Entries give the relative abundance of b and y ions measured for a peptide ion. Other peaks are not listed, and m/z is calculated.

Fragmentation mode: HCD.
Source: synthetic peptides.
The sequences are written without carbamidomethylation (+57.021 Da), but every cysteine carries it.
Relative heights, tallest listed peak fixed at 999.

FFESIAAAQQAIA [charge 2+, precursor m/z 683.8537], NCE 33
203.1390   850 (y2), 295.1441   999 (b2), 402.2347   117 (y4), 424.1867   482 (b3), 511.2187   341 (b4),
624.3028   237 (b5), 695.3399   281 (b6), 766.3770   490 (b7), 837.4141   299 (b8), 1164.5684   200 (b11)

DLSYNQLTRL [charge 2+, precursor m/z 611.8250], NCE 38
132.1019   46 (y1), 229.1183   714 (b2), 288.2030   296 (y2), 316.1503   208 (b3), 389.2507   616 (y3),
502.3347   508 (y4), 630.3933   416 (y5), 744.4363   999 (y6), 907.4996   464 (y7), 994.5316   986 (y8)

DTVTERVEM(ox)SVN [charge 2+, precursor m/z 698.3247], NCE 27
133.0608   999 (y1), 217.0819   359 (b2), 232.1292   221 (y2), 316.1503   134 (b3), 319.1612   100 (y3),
417.1980   148 (b4), 465.7300   228 (b8^2), 466.1966   83 (y4), 539.2477   635 (b9^2), 546.2406   18 (b5),
582.7637   506 (b10^2), 595.2392   34 (y5), 632.2979   54 (b11^2), 702.3417   181 (b6), 801.4101   303 (b7),
850.4088   76 (y7), 930.4527   525 (b8), 979.4513   87 (y8), 1077.4882   376 (b9), 1080.4990   216 (y9),
1164.5201   492 (b10), 1179.5674   30 (y10), 1263.5885   373 (b11)

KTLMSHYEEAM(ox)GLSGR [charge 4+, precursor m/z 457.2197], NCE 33
160.0899   19 (y3^2), 175.1190   437 (y1), 216.6319   10 (y4^2), 230.1499   27 (b2), 232.1404   130 (y2),
318.6603   19 (y6^2), 319.1725   999 (y3), 349.6863   30 (b6^2), 431.2180   31 (b7^2), 432.2565   131 (y4),
474.2745   26 (b4), 489.2780   526 (y5), 495.7393   152 (b8^2), 551.2534   41 (b15^3), 560.2606   327 (b9^2),
595.7792   281 (b10^2), 636.3134   22 (y6), 669.2969   28 (b11^2), 697.8076   22 (b12^2), 698.3654   46 (b6),
861.4287   14 (b7), 1119.5139   12 (b9)

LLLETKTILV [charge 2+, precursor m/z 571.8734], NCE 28
118.0863   208 (y1), 227.1754   999 (b2), 231.1703   271 (y2), 340.2595   133 (b3), 400.2498   27 (b7^2),
456.7919   23 (b8^2), 458.7893   71 (y8^2), 469.3021   51 (b4), 513.3339   15 (b9^2), 570.3497   42 (b5),
573.3970   42 (y5), 674.4447   297 (y6), 698.4447   49 (b6), 799.4924   570 (b7), 803.4873   480 (y7),
912.5764   362 (b8), 916.5714   903 (y8), 1025.6605   167 (b9), 1029.6554   86 (y9)